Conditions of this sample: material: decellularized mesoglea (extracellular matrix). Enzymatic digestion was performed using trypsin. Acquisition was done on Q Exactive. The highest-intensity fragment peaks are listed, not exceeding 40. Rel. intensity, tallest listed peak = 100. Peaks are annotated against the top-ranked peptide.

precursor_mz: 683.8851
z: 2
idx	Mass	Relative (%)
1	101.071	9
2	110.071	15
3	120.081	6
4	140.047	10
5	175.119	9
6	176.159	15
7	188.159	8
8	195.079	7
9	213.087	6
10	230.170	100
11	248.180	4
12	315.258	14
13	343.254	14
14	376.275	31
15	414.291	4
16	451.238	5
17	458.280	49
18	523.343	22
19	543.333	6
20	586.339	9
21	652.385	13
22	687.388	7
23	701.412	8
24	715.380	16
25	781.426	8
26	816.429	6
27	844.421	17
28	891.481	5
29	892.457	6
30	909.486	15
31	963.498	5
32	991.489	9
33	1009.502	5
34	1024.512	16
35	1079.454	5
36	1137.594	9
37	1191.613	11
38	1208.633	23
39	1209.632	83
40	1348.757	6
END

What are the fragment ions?
376.28 y1, 523.34 y2, 652.39 y3, 781.43 y4, 909.49 y5, 1024.51 y6, 343.25 b1, 458.28 b2, 586.34 b3, 715.38 b4, 844.42 b5, 991.49 b6, 891.48 y5-H2O, 892.46 y5-NH3, 315.26 a1, 687.39 a4, 816.43 a5, 963.50 a6, 101.07 imm Q, 120.08 imm F, 230.17 intact tag

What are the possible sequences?
[+229.1629]-LDQEEFK[+229.1629]
Match confidence: 0.99

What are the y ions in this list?
y1, y2, y3, y4, y5 and y6.

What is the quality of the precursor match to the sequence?
We calculate m/z 683.8846, so the error is +0.8 ppm.